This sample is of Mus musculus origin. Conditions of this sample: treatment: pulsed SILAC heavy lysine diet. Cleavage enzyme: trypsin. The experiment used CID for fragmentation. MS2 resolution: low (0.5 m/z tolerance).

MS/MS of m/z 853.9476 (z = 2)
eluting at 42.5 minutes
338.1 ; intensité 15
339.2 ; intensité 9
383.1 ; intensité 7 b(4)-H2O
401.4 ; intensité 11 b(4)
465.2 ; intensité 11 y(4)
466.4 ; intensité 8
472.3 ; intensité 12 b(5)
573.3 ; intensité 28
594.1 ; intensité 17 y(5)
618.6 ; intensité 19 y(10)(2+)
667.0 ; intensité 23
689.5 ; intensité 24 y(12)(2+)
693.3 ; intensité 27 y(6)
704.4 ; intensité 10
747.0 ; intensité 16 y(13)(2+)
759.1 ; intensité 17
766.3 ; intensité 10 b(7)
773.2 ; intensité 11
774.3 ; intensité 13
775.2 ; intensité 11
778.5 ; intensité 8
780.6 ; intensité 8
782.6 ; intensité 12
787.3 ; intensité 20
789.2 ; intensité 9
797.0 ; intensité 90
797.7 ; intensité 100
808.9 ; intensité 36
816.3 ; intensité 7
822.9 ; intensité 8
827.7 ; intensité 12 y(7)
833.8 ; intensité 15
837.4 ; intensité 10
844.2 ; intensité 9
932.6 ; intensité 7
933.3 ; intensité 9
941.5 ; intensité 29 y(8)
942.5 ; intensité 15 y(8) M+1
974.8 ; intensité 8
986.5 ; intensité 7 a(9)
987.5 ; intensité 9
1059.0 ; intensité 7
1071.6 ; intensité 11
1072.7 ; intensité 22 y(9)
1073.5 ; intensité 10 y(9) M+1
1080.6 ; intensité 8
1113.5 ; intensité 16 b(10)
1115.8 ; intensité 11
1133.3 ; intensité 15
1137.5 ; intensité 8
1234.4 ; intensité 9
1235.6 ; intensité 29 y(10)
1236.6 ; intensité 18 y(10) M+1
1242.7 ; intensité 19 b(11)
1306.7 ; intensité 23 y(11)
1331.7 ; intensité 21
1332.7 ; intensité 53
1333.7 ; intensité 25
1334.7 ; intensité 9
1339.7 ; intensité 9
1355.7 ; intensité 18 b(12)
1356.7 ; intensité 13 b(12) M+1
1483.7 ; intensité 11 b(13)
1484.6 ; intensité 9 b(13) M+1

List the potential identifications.
DVDAAYMNK(+6.02)VELQAK(+6.02)
ID confidence: high, 99%

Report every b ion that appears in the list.
b4, b5, b7, b10, b11, b12 and b13.

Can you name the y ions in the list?
y4, y5, y6, y7, y8, y9, y10, y11, y12 and y13.

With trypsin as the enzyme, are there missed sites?
There are none.